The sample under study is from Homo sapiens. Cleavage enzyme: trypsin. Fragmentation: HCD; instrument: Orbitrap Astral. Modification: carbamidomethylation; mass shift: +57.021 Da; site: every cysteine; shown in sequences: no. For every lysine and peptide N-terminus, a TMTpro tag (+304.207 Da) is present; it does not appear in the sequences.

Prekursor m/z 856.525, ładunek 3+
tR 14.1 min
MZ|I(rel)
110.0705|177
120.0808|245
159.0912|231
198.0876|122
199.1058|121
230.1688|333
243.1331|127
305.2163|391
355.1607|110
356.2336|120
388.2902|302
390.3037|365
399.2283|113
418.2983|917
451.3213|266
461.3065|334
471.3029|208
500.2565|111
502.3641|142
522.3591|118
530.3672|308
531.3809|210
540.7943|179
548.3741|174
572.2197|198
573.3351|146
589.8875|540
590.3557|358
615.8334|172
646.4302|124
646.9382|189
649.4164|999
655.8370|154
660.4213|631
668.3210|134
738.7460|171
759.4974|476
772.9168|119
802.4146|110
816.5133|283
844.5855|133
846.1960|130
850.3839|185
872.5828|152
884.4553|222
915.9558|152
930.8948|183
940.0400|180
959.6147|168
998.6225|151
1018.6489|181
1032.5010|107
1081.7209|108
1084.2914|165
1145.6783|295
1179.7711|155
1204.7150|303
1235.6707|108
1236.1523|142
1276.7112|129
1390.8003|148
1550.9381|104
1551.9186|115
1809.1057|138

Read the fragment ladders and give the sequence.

With a charge of 3+, the precursor at m/z 856.525 amounts to 2566.553 Da as a neutral molecule.

Reading from the C-terminal end, the y series starts at water plus a proton (19.018):
y1 451.3213: +432.3035 = K(+304.21)
y3 649.4164: +198.0951 = a gap, perhaps P + T
y4 1081.7209: +432.3045 = K(+304.21)
Delta mass, final y ion to intact peptide (MH+): 1485.84 = unidentified residues

The b series is read from the N-terminus and starts from a proton (1.007):
b1 418.2983: +417.2910 = L/I with the terminal +304.21
b2 531.3809: +113.0826 = L/I
b3 660.4213: +129.0404 = E
b4 759.4974: +99.0761 = V
b5 872.5828: +113.0854 = L/I
b6 959.6147: +87.0319 = S
b 1145.6783: +186.0636 = a gap, perhaps W, or A + D, or E + G
b 1276.7112: +131.0329 = M

The complement of y 1081.7209 lies 210.14 from b 1276.7112: a gap, perhaps L/I + P

Combined: LLEVLS[186.0636 Da]M[210.14 Da]K[198.0951 Da]K. These steps give only the mass of each gap. Read L as L or I.

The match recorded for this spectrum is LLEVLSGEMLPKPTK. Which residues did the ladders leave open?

GE accounts for the 186.0636 gap (calc. 186.064).
LP accounts for the 210.14 gap (calc. 210.137).
PT accounts for the 198.0951 gap (calc. 198.100).
Its calculated mass is 2566.559 Da, and the precursor gives 2566.553.

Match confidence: confident, 99%
Labelled peaks: 199.1058 = int PT | 243.1331 = int LE | 305.2163 = tag ion | 390.3037 = a1 | 418.2983 = b1 | 451.3213 = y1 | 531.3809 = b2 | 589.8875 = y5++ | 646.4302 = y6++ | 649.4164 = y3 | 660.4213 = b3 | 759.4974 = b4 | 844.5855 = a5 | 872.5828 = b5 | 959.6147 = b6 | 998.6225 = b7-H2O | 1081.7209 = y4 | 1145.6783 = b8 | 1276.7112 = b9 | 1551.9186 = y8 | 1809.1057 = y11